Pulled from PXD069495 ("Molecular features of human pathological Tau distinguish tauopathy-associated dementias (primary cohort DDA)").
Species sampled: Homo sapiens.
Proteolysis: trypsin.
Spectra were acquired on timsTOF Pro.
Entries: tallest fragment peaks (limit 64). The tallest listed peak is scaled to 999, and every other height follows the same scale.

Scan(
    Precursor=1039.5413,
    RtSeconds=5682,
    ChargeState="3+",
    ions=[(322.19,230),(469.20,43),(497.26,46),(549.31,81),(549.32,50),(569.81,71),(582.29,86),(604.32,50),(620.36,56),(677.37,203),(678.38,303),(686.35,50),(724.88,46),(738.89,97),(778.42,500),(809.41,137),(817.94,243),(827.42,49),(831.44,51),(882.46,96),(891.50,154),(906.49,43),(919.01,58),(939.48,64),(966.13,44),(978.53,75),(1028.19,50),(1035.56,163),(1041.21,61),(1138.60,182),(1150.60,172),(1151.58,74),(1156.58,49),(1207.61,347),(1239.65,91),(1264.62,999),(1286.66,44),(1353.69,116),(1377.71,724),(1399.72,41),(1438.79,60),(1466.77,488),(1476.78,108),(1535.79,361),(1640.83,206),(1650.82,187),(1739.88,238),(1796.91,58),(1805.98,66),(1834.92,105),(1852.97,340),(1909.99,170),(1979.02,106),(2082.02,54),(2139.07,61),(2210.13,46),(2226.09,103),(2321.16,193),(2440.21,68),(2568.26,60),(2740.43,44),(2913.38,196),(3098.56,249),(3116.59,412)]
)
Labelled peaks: 322.19 is y2 +FR | 549.31 is y4 +NI | 620.36 is y5 +A | 677.37 is y6 +G | 778.42 is y7 +T | 891.50 is y8 +L | 978.53 is y9 +S | 1035.56 is y10 +G | 1150.60 is y11 +D | 1207.61 is y12 +G | 1264.62 is y13 +G | 1377.71 is y14 +I | 1476.78 is y15 +V | 738.89 is y15^2 | 1650.82 is y16 +C[Propionamide] | 882.46 is y17^2 +L | 939.48 is y18^2 +N | 1979.02 is y19 +T | 2740.43 is y26 | 604.32 is b6 | 831.44 is b8 +VQ | 1138.60 is b11 +HGI | 569.81 is b11^2 | 1239.65 is b12 +T | 1353.69 is b13 +N | 1466.77 is b14 +L | 1640.83 is b15 +C[Propionamide] | 1739.88 is b16 +V | 1852.97 is b17 +I | 1909.99 is b18 +G | 2082.02 is b20 +GD | 2139.07 is b21 +G | 2226.09 is b22 +S | 2440.21 is b24 +LT | 2568.26 is b26 +GA | 686.35 is b7-17 | 724.88 is b14-18^2 | 2321.16 is b23-18 | 3116.59 is p
Candidates: {"AAAYNLVQHGITNLC[Propionamide]VIGGDGSLTGANIFR": "99%"}
Calculated mass: 3115.5873 Da; Precursor mass error: +4.7 ppm; Matched intensity: 74%; Protein: ATP-dependent 6-phosphofructokinase, liver type (PFKL, P17858); Location: 100-129; Measured neutral mass: 3115.602 Da